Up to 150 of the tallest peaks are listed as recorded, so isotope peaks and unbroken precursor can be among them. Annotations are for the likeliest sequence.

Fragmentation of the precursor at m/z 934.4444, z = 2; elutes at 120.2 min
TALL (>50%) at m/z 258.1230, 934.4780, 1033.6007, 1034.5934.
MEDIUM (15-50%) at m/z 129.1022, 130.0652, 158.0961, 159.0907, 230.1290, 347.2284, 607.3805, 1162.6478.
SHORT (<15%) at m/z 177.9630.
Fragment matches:
mz,ion
1033.6007,y9+
258.1230,b2+
607.3805,y5+
347.2284,y3+
230.1290,a2+
159.0907,imm(W)
129.1022,y1-H2O+
Best candidate: WAADDM[Oxidation]EPTEVLFSIK 0.90
Formula: C84H126N18O28S | Calculated mass: 1866.8710 Da | Error: +1.8 ppm | Share of listed intensity explained: 60% | Bond coverage: 4 of 15 | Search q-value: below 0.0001 | Precursor neutral mass: 1866.874 Da

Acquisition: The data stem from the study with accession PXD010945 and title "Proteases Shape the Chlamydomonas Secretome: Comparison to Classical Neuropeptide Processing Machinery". Sample origin: Chlamydomonas reinhardtii. Recorded for this sample: material: soluble secretome of mating gametes; extract: SDS-PAGE gel slice, tryptic digest. The peptides come from proteins digested with trypsin. Mass spectrometer: Orbitrap Fusion.